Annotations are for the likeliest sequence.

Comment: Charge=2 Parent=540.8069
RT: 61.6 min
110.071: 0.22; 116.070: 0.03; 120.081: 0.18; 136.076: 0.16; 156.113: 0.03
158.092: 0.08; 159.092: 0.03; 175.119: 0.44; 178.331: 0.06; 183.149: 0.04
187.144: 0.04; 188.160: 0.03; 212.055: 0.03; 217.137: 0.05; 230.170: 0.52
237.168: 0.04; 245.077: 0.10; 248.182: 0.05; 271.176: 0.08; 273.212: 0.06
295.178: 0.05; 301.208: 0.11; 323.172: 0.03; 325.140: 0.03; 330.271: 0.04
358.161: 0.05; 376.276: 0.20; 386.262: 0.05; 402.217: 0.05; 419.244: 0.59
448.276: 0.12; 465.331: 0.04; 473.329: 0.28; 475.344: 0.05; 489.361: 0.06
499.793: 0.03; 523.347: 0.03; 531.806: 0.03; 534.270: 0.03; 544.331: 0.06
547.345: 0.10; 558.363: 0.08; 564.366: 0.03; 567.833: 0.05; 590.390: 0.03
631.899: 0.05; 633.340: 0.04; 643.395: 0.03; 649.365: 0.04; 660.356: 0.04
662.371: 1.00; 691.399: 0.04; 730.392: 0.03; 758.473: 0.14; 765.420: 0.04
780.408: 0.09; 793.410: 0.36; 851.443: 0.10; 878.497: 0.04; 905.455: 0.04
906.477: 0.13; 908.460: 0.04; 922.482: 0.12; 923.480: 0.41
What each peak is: b4 662.37, y3 419.24, cleaved tag 230.17, y1 175.12, b5 793.41, immonium F 120.08, b2 448.28, b1 301.21, b3 547.35, y6 780.41, y2-NH3 271.18, y1-NH3 158.09, a1 273.21, y3-NH3 402.22, a5 765.42, y5 633.34, prec-H2O^2 531.81, y4 534.27
First choice: [TMT6plex]-AFVDMLR
P(correct): 99%
Mods: a TMT 6/10/11-plex tag on the N-terminus
Mass error: -0.7 ppm
Share of listed intensity explained: 54%
Cleavages seen: 6 of 6
From protein: ATP-citrate synthase (ACLY, P53396)
Protein positions: 1032-1038
Protein's organism: Homo sapiens
Order taken from the database: none

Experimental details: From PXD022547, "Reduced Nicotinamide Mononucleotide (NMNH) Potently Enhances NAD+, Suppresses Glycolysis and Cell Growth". This one is from Homo sapiens. Conditions of this sample: material: cultured cells. Proteolysis was carried out with trypsin. Fragment spectra were generated by HCD and measured on Orbitrap Fusion Lumos.